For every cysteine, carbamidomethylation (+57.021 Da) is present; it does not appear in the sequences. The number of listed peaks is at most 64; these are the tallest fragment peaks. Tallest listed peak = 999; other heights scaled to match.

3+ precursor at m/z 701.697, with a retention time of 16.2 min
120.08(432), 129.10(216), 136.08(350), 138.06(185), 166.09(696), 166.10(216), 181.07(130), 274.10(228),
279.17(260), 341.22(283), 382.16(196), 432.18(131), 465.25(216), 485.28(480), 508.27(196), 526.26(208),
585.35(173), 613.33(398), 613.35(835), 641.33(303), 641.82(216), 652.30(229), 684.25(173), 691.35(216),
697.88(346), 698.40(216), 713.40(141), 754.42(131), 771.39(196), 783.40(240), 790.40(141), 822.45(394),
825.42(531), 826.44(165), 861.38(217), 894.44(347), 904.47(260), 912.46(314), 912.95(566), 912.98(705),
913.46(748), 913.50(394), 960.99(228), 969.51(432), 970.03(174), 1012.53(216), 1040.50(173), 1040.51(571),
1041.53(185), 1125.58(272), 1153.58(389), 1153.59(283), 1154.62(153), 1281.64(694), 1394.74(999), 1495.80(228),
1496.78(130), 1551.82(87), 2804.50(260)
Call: RTLNQPDSQLQLTTGNGLF - confident, 99%
Mods: none | Chemical formula: C90H147N27O31 | Calculated monoisotopic mass: 2102.0756 Da | Explained intensity: 51% | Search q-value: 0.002 | From protein: Alpha-1-antitrypsin (SERPINA1, P01009) | Location: 125-143 | Protein's organism: Homo sapiens | Neutral mass: 2102.069 Da | Stretches of unproven order: R1-N4, P6-D7, T14-G17
Fragment matches: 1394.74 is b12, 613.35 is b5, 166.09 is y1, 1281.64 is b11, 1040.51 is b9, 912.95 is b17^2, 825.42 is b7, 485.28 is b4, 120.08 is F immonium, 969.51 is b18^2, 822.45 is y8, 894.44 is b8-18, 697.88 is b12^2, 912.46 is b8, 641.33 is b11^2, 1153.59 is b10, 279.17 is y2, 960.99 is b18-17^2, 1495.80 is b13, 691.35 is y7-18, 585.35 is a5, 790.40 is b14-17^2

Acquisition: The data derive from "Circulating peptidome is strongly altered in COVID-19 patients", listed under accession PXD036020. The origin of the sample is Homo sapiens. The sample: material: citrate plasma; extract: peptides (anion exchange enrichment, C18 SPE); clinical group: SARS-CoV-2 negative control. The peptides were not produced by a protease digestion step. The instrument used was Q Exactive Plus.